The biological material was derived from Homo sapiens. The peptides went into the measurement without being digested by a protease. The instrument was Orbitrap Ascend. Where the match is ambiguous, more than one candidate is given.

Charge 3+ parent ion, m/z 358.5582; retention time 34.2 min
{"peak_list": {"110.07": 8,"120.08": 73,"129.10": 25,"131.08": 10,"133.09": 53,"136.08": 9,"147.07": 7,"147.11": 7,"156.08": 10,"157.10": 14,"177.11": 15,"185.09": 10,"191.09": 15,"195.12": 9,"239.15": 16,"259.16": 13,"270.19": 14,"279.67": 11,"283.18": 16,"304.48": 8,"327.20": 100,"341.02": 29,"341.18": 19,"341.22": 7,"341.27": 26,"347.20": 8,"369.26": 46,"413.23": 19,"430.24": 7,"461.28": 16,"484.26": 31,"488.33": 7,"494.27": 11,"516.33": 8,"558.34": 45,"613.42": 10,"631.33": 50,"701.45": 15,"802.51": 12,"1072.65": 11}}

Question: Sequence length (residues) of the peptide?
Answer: Its length is 9 residues.

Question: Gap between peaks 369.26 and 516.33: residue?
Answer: For a gap of 147.07, the match is phenylalanine (F), with residue mass 147.07.

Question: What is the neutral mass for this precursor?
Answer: Taking the proton mass 1.00728 off the m/z and then multiplying by 3 gives 1072.653 Da.

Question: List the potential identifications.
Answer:
  RIVFPSRAK, 0.99

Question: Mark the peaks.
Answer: 120.08 F immonium, 129.10 y1-H2O, 147.11 y1, 270.19 b2, 279.67 y5++, 341.27 a3, 369.26 b3, 461.28 y4, 488.33 a4, 516.33 b4, 558.34 y5

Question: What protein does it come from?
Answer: Stalled ribosome sensor GCN1 (GCN1, Q92616), residues 125 to 133.